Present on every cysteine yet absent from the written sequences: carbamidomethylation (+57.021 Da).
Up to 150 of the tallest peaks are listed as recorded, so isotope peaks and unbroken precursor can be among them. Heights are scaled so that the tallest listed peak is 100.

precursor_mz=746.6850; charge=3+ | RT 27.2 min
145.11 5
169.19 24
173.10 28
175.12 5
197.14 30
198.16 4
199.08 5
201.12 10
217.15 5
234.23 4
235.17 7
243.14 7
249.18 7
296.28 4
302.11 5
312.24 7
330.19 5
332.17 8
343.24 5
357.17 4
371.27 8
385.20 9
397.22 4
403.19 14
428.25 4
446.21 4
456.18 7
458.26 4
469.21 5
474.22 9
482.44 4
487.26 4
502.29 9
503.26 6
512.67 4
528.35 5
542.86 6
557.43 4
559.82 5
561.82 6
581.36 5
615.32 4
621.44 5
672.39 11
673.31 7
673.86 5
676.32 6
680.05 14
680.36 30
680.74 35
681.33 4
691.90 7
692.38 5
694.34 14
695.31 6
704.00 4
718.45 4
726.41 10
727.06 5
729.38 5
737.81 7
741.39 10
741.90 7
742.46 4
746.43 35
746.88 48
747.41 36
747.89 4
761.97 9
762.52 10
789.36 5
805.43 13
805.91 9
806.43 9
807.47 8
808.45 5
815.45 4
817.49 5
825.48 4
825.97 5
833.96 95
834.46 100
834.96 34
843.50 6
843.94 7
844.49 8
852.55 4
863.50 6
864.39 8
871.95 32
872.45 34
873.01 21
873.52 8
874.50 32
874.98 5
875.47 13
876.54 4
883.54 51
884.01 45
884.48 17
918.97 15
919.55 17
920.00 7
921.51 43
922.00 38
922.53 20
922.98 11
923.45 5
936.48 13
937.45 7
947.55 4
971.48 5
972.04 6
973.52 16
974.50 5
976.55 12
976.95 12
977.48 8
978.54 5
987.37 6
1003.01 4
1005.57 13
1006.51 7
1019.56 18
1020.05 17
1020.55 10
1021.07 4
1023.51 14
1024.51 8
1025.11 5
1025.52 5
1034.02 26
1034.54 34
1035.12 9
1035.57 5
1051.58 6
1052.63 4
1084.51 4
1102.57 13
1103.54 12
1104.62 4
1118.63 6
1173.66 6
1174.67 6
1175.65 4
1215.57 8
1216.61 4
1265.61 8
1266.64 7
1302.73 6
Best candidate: HPDTNELESIEVSDGLMHSK (high)
PTMs: none; Molecular formula: C93H148N26O36S; Calculated monoisotopic mass: 2237.0270 Da; Intensity explained: 14%; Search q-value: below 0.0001; Protein match: PRC-barrel domain-containing protein (Nmar_0474, A9A184); Protein's organism: Nitrosopumilus maritimus; Observed mass: 2237.033 Da; Order not fixed by the main ion series: H1-P2, D3-E6, L7-E8, S19-K20
Fragment ions: 234.23 = y2, 235.17 = b2, 371.27 = y3, 502.29 = y4, 615.32 = y5, 672.39 = y6, 694.34 = b6, 695.31 = b6 13C, 726.41 = b13^2, 874.50 = y8, 936.48 = b8, 937.45 = b8 13C, 973.52 = y9, 974.50 = y9 13C, 1005.57 = b9-18, 1023.51 = b9, 1024.51 = b9 13C, 1102.57 = y10, 1103.54 = y10 13C, 1215.57 = y11, 1216.61 = y11 13C, 1265.61 = b11, 1266.64 = b11 13C, 1302.73 = y12

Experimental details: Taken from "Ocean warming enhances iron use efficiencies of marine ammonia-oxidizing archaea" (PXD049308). The specimen is from Nitrosopumilus maritimus SCM1. Conditions of this sample: strain: SCM1; material: whole cells; medium: trace metal clean medium with 1 mM ammonia. The protease here was trypsin. Run on Orbitrap Fusion. Fragments were measured at unit resolution, so match them within 0.5 m/z.